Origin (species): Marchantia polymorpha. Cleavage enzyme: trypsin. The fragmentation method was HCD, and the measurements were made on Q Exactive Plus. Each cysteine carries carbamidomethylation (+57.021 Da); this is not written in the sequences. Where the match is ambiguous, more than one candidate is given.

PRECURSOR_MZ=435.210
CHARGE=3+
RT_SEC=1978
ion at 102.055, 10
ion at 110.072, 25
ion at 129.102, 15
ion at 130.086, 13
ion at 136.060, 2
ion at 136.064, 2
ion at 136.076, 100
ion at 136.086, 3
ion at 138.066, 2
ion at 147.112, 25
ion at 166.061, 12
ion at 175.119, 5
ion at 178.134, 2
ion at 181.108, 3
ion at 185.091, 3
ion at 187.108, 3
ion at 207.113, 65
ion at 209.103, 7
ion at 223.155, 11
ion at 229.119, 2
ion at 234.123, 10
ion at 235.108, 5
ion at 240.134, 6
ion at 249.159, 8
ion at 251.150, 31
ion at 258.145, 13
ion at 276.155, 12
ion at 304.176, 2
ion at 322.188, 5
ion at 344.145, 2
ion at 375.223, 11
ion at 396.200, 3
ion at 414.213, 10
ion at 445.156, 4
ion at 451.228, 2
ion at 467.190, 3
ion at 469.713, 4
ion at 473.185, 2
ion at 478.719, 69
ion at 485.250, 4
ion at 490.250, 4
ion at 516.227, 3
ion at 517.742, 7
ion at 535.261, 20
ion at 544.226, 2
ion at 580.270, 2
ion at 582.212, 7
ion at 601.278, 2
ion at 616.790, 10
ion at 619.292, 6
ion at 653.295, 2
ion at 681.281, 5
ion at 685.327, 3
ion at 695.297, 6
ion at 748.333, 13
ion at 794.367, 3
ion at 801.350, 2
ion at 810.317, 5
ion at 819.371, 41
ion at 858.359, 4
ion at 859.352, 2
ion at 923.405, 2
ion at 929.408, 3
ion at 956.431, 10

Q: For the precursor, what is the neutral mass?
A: The m/z less the proton mass (1.00728), all multiplied by 3, is 1302.608 Da.

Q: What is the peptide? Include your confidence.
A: AYLHAEEDVEK
Posterior probability: 99%

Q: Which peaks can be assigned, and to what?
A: 147.112 (y1), 276.155 (y2), 375.223 (y3), 490.250 (y4), 619.292 (y5), 748.333 (y6), 819.371 (y7), 956.431 (y8), 478.719 (y8++), 535.261 (y9++), 616.790 (y10++), 235.108 (b2), 485.250 (b4), 685.327 (b6), 129.102 (y1-H2O), 130.086 (y1-NH3), 258.145 (y2-H2O), 601.278 (y5-H2O), 469.713 (y8-H2O++), 234.123 (b4-H2O++), 207.113 (a2), 181.108 (int(HA-CO)), 209.103 (int(HA)), 223.155 (int(LH-CO)), 229.119 (int(VE)), 251.150 (int(LH)), 322.188 (int(LHA)), 344.145 (int(EDV)), 414.213 (int(YLH)), 445.156 (int(AEED)), 451.228 (int(LHAE)), 467.190 (int(HAEE)), 473.185 (int(EEDV)), 102.055 (immonium E), 110.072 (immonium H), 136.076 (immonium Y)

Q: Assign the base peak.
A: The ion at m/z 136.076 is immonium Y, corresponding to the immonium ion of tyrosine.

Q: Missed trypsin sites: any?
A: None were missed.

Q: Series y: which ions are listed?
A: y1, y2, y3, y4, y5, y6, y7, y8, y9 and y10.

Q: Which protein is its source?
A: Magnesium-protoporphyrin IX methyltransferase C-terminal domain-containing protein (AXG93_4242s1170, A0A176VXG3), residues 282 to 292 (other genes whose proteins hold it: 1).